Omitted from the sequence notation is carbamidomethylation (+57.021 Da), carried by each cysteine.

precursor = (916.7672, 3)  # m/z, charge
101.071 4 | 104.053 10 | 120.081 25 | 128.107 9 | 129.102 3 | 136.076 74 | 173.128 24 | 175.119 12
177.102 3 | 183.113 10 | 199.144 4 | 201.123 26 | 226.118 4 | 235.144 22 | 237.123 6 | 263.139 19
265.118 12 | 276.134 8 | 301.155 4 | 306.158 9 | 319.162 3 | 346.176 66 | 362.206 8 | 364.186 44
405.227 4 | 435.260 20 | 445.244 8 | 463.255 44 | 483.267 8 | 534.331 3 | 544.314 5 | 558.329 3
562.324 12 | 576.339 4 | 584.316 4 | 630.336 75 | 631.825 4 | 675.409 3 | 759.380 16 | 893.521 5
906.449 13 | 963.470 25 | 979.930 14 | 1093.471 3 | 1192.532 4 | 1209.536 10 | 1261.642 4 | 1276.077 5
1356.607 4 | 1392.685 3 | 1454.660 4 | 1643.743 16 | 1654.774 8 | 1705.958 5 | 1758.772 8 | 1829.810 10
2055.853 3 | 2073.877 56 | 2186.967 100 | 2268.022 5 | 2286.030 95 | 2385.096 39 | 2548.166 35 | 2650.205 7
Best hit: VTYVVLDEADRMFDMGFEPQVMR
Assignment confidence: very strong
Molecular formula: C121H186N30O37S3
Calculated mass: 2747.2757 Da
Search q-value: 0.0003
Precursor neutral mass: 2747.280 Da
Residues the ladder does not order: V1-T2, P19-Q20
What each peak is: {"175.119": "y1", "306.158": "y2", "405.227": "y3", "630.336": "y5", "759.380": "y6", "906.449": "y7", "963.470": "y8", "1209.536": "y10", "1356.607": "y11", "1643.743": "y13", "1758.772": "y14", "1829.810": "y15", "979.930": "y16^2+", "2073.877": "y17", "2186.967": "y18", "2286.030": "y19", "2385.096": "y20", "2548.166": "y21", "201.123": "b2", "364.186": "b3", "463.255": "b4", "562.324": "b5", "675.409": "b6", "1261.642": "b11", "1392.685": "b12", "1654.774": "b14", "2055.853": "y17-H2O", "2268.022": "y19-H2O", "183.113": "b2-H2O", "346.176": "b3-H2O", "445.244": "b4-H2O", "544.314": "b5-H2O", "173.128": "a2", "435.260": "a4", "534.331": "a5", "199.144": "internal VV", "226.118": "internal PQ", "235.144": "internal YV-CO", "237.123": "internal TY-CO", "263.139": "internal YV", "265.118": "internal TY", "362.206": "internal YVV", "101.071": "imm Q", "104.053": "imm M", "120.081": "imm F", "136.076": "imm Y"}

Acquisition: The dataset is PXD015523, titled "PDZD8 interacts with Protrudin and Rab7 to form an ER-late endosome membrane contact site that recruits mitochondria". Source organism: Homo sapiens. Sample details: strain: HCT116; material: cells; treatment: DSP crosslinking; extract: immunoprecipitation, on-bead tryptic digest. The enzyme used for digestion was trypsin. MS instrument: Q Exactive Plus. Peaks come from MaxQuant's processed lists, in which most multiply charged fragments are given as 1+.